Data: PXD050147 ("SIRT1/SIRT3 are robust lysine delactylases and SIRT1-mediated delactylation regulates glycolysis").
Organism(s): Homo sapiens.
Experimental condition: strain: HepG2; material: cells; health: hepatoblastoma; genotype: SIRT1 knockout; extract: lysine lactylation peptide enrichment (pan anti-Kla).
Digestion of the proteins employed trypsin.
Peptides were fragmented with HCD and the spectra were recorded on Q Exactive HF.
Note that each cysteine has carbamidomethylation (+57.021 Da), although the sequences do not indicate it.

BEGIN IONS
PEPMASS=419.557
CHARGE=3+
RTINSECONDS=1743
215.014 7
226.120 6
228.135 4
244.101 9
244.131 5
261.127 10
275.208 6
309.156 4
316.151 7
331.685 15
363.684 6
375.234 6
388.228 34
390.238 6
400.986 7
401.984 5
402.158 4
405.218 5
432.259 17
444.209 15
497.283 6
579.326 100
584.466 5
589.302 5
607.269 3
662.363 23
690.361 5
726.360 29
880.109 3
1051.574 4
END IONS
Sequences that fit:
1) K[Lactyl]DQYFLDKK (confidence 40%)
Measured neutral mass: 1255.649 Da
Peak assignments: 275.208 y2, 316.151 b2, 390.238 y3, 444.209 b3, 607.269 b4